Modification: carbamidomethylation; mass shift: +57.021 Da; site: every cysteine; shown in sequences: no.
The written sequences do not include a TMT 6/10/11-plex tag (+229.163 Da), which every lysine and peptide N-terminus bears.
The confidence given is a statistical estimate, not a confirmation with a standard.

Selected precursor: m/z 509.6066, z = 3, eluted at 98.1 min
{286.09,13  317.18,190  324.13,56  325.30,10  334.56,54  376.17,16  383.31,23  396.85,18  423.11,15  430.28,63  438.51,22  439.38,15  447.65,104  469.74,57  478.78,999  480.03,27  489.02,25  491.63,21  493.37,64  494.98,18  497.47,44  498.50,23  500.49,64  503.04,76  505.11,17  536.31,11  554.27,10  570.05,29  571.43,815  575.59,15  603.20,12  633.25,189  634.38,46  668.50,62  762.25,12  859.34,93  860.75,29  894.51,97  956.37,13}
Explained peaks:
633.25: y5
859.34: y7
430.28: y7²⁺
478.78: y8²⁺
571.43: b3
668.50: b4
383.31: b5²⁺
894.51: b6
447.65: b6²⁺
317.18: y5²⁺ or a1
634.38: y5 13C
Match: DPEPPEPLTFR - 0.99
Calculated mass: 1525.7979 Da
Precursor error: +0.0 ppm
Matched intensity: 77%
Cleavages seen: 4 of 10
Source protein: Protein bassoon (Bsn, O88737)
Position in protein: 1951-1961
Species: Mus musculus
Measured neutral mass: 1525.798 Da

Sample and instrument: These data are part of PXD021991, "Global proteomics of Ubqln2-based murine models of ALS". Organisms in this study: Homo sapiens and Mus musculus. The sample: material: hippocampus; tmt channels: Ubqln2 knockout and wild type littermates mixed; method: TMT10-plex SPS-MS3, Orbitrap Fusion; fraction: 7. Proteolytic enzyme: trypsin. Dissociation method: CID. The fragment scans are low resolution (about ±0.5 m/z).